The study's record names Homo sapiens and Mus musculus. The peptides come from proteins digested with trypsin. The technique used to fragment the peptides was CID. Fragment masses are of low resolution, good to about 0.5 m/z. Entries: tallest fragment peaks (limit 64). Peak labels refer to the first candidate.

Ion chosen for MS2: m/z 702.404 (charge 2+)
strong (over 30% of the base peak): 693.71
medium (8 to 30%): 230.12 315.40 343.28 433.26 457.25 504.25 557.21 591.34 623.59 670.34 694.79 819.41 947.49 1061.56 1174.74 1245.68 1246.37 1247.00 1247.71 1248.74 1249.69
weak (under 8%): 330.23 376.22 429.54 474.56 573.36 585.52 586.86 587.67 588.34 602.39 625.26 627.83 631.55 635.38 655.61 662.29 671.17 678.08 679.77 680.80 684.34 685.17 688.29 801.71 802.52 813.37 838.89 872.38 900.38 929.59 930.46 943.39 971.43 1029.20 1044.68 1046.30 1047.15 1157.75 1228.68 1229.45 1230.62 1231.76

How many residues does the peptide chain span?
Its length is 9 residues.

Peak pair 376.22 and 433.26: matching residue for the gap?
They sit 57.04 apart, and that matches glycine (G) (residue mass 57.02).

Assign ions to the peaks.
376.22 = y1, 433.26 = y2, 504.25 = y3, 591.34 = y4, 819.41 = y6, 947.49 = y7, 1061.56 = y8, 343.28 = b1, 457.25 = b2, 813.37 = b5, 900.38 = b6, 971.43 = b7, 573.36 = y4-H2O, 688.29 = y5-NH3, 557.21 = a3, 693.71 = prec-H2O^2

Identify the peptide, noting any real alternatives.
[+229.1629]-LNQNNSAGK[+229.1629] 0.99

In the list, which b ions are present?
b1, b2, b5, b6 and b7.